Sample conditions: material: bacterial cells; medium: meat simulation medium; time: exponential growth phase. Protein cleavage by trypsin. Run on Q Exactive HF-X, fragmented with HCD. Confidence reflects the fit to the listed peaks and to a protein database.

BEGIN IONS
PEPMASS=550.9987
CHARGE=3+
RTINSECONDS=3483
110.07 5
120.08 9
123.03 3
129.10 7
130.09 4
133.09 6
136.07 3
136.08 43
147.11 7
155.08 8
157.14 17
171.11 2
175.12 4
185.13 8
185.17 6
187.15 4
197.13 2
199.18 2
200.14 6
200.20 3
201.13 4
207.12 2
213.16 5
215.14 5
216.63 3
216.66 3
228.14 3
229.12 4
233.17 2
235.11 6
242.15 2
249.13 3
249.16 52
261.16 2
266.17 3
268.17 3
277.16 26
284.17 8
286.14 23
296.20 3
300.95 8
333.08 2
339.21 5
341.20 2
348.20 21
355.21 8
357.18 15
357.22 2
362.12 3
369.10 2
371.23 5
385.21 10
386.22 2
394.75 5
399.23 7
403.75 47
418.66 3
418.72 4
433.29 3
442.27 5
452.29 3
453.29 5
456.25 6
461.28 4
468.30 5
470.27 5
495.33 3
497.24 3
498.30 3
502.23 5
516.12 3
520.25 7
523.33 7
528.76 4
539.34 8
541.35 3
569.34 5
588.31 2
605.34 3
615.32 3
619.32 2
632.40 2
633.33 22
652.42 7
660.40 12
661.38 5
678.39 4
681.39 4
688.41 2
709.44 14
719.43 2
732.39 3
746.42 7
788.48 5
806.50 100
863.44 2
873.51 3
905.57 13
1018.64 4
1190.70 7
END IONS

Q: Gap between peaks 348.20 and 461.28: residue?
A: The peaks are 113.08 apart, matching leucine or isoleucine (L/I) with residue mass 113.08.

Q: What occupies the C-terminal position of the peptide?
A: Lysine, written K.

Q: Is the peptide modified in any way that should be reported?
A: No modifications to list.

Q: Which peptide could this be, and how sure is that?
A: IYAIGDIVPGLALAHK
Estimated probability: 99%
Could also be: -

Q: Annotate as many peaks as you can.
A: 110.07 [imm(H)] | 129.10 [y_1-18] | 130.09 [y_1-17] | 136.08 [imm(Y)] | 147.11 [y_1] | 155.08 [int. PG] | 157.14 [int. AI-28] | 171.11 [int. IG] | 185.13 [int. AI] | 185.17 [int. IV-28] | 197.13 [int. VP] | 201.13 [int. DI-28] | 207.12 [int. YA-28] | 213.16 [int. IV] | 229.12 [int. DI] | 235.11 [int. YA] | 242.15 [int. AIG] | 249.16 [a_2] | 266.17 [y_2-18] | 268.17 [int. PGL] | 277.16 [b_2] | 284.17 [y_2] | 286.14 [int. IGD] | 339.21 [int. PGLA] | 348.20 [b_3] | 355.21 [y_3] | 357.18 [int. AIGD] | 385.21 [int. GDIV] | 399.23 [int. IGDI] | 403.75 [y_8^2+] | 433.29 [a_4] | 452.29 [int. PGLAL] | 453.29 [y_9^2+] | 461.28 [b_4] | 468.30 [y_4] | 523.33 [int. PGLALA] | 539.34 [y_5] | 615.32 [b_6-18] | 633.33 [b_6] | 652.42 [y_6] | 709.44 [y_7] | 746.42 [b_7] | 806.50 [y_8] | 905.57 [y_9] | 1018.64 [y_10] | 1190.70 [y_12]

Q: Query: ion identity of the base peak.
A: What appears at m/z 806.50 is y_8, namely the last 8 residues (PGLALAHK), charge 1+.

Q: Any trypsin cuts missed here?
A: No missed cleavages.